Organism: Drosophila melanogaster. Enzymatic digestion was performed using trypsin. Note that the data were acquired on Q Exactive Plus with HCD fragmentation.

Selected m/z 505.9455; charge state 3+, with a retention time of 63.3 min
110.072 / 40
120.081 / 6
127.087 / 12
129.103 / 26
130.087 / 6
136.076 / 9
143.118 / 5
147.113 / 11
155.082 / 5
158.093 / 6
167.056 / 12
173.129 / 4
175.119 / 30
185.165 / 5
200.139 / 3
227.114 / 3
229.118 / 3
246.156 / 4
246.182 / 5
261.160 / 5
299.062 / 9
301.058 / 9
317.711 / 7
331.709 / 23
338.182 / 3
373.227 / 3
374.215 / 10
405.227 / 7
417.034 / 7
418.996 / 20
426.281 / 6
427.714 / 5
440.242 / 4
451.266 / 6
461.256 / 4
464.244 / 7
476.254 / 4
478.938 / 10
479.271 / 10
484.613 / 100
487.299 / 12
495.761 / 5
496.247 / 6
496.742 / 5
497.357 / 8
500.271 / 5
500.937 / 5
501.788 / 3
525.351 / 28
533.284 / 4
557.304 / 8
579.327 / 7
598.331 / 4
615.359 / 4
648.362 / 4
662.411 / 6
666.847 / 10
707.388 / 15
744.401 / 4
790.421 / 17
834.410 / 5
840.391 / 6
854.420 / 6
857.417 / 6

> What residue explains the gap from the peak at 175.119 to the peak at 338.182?
Taking the difference yields 163.063, in agreement with tyrosine (Y), residue mass 163.063.

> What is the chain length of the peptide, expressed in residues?
It has 12 residues.

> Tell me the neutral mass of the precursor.
1514.815 Da; that is (m/z − 1.00728) times 3.

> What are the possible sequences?
RVGIVHM[+15.9949]QQLYR (almost certain, 99%)

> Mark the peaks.
110.072 -> immonium H, 120.081 -> b2-NH3++, 136.076 -> immonium Y, 158.093 -> y1-NH3+, 175.119 -> y1+, 331.709 -> b6++, 338.182 -> y2+, 405.227 -> b7++, 426.281 -> b4+, 427.714 -> y6++, 451.266 -> y3+, 464.244 -> y7-CH4SO++, 484.613 -> precursor-CH4SO+++, 496.247 -> y7++, 497.357 -> a5+, 500.271 -> precursor-NH3+++, 525.351 -> b5+, 533.284 -> b9++, 579.327 -> y4+, 662.411 -> b6+, 707.388 -> y5+, 790.421 -> y6-CH4SO+, 854.420 -> y6+

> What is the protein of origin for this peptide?
Protein DOP1 homolog (CG15099, A1ZBE8), residues 1123 to 1134 (shared; other genes: 1).